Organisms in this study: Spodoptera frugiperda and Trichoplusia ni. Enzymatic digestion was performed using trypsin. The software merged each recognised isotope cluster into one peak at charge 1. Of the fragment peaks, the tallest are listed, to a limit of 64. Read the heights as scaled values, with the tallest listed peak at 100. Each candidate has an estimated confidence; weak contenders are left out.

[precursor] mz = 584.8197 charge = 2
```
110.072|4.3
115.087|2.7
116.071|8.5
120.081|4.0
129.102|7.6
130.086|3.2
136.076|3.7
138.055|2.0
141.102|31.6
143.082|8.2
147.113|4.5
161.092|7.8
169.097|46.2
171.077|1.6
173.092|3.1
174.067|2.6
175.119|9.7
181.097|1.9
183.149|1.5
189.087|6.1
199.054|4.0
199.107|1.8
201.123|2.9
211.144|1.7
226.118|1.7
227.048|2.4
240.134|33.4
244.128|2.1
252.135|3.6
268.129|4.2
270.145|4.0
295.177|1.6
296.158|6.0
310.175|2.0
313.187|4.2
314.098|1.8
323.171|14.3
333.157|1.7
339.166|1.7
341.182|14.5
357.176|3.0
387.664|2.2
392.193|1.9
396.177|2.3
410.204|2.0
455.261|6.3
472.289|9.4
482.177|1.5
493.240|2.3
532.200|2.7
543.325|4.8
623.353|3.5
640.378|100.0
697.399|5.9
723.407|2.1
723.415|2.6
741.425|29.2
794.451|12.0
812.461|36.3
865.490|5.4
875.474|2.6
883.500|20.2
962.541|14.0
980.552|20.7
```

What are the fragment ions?
internal-AA-CO at 115.087, internal-PA-CO at 141.102, internal-AA at 143.082, a2 at 161.092, internal-PA at 169.097, b2-H2O at 171.077, internal-AT at 173.092, y1 at 175.119, internal-TP-H2O at 181.097, internal-PL-CO at 183.149, b2 at 189.087, internal-TP at 199.107, internal-LS at 201.123, internal-PL at 211.144, internal-AAT-H2O at 226.118, internal-PAA at 240.134, internal-AAT at 244.128, internal-TPA-H2O at 252.135, b3-H2O at 268.129, internal-TPA at 270.145, b4-H2O at 339.166, internal-TPAA at 341.182, b4 at 357.176, b5-H2O at 410.204, y4-NH3 at 455.261, y4 at 472.289, y5 at 543.325, y6-NH3 at 623.353, y6 at 640.378, y7-H2O at 723.415, y7 at 741.425, y8-H2O at 794.451, y8 at 812.461, y9-H2O at 865.490, y9 at 883.500, y10-H2O at 962.541, y10 at 980.552

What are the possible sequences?
STPAATPAPLSR
Match confidence: very strong
Alternative assignments: none

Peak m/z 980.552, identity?
The ion y10 accounts for m/z 980.552: the last 10 residues (PAATPAPLSR), charge 1+.